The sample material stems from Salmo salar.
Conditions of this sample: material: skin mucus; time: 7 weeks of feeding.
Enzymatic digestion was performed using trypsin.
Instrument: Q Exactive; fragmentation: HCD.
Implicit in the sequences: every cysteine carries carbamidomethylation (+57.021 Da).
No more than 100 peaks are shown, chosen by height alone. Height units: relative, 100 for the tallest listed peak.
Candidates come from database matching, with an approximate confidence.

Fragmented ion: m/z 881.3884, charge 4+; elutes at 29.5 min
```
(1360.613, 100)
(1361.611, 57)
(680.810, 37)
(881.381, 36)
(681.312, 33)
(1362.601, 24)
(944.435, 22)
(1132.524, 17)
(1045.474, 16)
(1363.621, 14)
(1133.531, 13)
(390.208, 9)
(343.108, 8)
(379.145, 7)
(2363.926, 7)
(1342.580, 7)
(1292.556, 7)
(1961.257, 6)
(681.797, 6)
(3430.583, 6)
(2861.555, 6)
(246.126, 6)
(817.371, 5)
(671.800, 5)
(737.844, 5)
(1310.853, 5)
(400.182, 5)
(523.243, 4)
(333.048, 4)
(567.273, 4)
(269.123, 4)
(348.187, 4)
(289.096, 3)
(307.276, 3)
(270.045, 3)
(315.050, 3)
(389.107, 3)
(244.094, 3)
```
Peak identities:
390.21 y4
944.44 y9
1045.47 y10 +T
523.24 y10²⁺
1132.52 y11 +S
1360.61 y13 +PM
680.81 y13²⁺
817.37 y15²⁺ +CI
379.15 b3 +FAC
1342.58 y13-H2O
671.80 y13-H2O²⁺
244.09 int(NE)
269.12 int(GPN)
289.10 int(CQ)
400.18 int(VQDG)
681.31 y13²⁺ iso1
1133.53 y11 iso1
1361.61 y13 iso1
Match: FACGPNEKCQVQDGVQACIPMSTGTCHVSGAR
Conf.: 0.60
Other candidates: none close